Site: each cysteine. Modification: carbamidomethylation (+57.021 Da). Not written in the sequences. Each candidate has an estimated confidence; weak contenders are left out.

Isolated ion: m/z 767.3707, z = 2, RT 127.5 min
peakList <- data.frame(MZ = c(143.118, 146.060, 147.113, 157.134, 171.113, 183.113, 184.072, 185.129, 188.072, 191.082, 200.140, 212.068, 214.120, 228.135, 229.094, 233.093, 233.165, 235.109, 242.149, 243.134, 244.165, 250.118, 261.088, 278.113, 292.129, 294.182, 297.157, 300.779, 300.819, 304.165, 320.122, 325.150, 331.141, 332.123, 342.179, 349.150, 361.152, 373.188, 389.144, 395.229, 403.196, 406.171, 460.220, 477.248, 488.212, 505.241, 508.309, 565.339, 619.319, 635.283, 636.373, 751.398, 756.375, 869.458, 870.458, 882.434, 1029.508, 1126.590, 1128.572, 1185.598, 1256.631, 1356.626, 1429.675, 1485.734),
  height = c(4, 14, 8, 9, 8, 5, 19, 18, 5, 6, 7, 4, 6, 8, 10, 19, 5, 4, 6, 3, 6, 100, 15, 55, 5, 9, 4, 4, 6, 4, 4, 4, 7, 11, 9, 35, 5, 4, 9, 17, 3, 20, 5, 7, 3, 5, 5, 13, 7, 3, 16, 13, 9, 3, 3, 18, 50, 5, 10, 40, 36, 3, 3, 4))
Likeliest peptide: NYAGVFMDAGLTFK
Assignment confidence: 0.99
Modifications: none; Intensity explained: 71%; Bond coverage: 12 of 13; From protein: Complement C3 (C3, P01026); Organism: Rattus norvegicus; Order taken from the database: N1-Y2
Peak annotations:
143.118  internal-GL-CO
147.113  y1
171.113  internal-GL
228.135  internal-AGV
235.109  internal-YA
242.149  internal-AGL
250.118  a2
261.088  b2-NH3
278.113  b2
292.129  internal-YAG
294.182  y2
304.165  internal-GVF
331.141  b3-H2O
332.123  b3-NH3
349.150  b3
389.144  b4-NH3
395.229  y3
406.171  b4
477.248  a5
488.212  b5-NH3
505.241  b5
508.309  y4
565.339  y5
635.283  b6-NH3
636.373  y6
751.398  y7
882.434  y8
1029.508  y9
1128.572  y10
1185.598  y11
1256.631  y12

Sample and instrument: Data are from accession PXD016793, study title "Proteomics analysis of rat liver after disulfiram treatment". organism=Rattus norvegicus. enzyme=trypsin. How were the spectra acquired? On Q Exactive, using HCD.